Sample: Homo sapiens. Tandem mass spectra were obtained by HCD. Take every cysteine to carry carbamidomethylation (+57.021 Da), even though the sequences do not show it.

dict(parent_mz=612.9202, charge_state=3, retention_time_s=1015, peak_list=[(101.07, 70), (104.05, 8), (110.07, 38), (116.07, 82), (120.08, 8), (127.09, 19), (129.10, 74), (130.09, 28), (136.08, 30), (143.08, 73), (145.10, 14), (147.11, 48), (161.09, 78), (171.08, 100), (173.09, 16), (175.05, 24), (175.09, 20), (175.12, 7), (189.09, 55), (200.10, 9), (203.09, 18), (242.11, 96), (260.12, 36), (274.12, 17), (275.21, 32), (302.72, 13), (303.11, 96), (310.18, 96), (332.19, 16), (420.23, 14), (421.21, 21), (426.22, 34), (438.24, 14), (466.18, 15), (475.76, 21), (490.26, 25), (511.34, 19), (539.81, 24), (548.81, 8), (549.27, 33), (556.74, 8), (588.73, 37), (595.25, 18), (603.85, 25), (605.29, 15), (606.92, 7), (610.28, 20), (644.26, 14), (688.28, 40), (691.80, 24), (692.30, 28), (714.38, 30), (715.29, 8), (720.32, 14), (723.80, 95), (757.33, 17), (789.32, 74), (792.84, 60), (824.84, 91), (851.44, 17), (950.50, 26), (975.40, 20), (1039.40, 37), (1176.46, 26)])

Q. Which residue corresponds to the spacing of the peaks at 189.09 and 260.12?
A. The match is alanine (A): gap 71.03, residue mass 71.04.

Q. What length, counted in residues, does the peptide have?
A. The peptide has 18 residues.

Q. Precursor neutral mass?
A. Applying (m/z − 1.00728) × 3 yields 1835.739 Da.

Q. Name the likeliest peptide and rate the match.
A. {"STAMAAQHGM[+15.9949]DDDGTGQK": "99%"}

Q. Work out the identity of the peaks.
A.
  171.08 b2-H2O
  242.11 b3-H2O
  723.80 y14 2+
  824.84 y16 2+
  161.09 a2
  789.32 y15 2+
  129.10 y1-H2O
  143.08 internal AA
  101.07 imm(Q)
  792.84 y16-CH4SO 2+
  189.09 b2
  147.11 y1
  688.28 y13 2+
  110.07 imm(H)
  588.73 y11 2+
  1039.40 y10
  260.12 b3
  130.09 y1-NH3
  692.30 y14-CH4SO 2+ M+1
  1176.46 y11
  490.26 y5
  691.80 y14-CH4SO 2+
  975.40 y10-CH4SO
  175.09 internal AM-CO
  203.09 internal AM
  274.12 internal AMA
  173.09 internal TA
  332.19 y3
  605.29 y6
  720.32 y7
  644.26 y12-NH3 2+
  145.10 internal TA-CO
  200.10 internal AQ
  104.05 imm(M)
  715.29 y14-NH3 2+
  556.74 y11-CH4SO 2+
  606.92 parent-H2O 3+

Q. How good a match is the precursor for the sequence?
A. The calculated m/z equals 612.9211; accordingly, the error equals -1.4 ppm.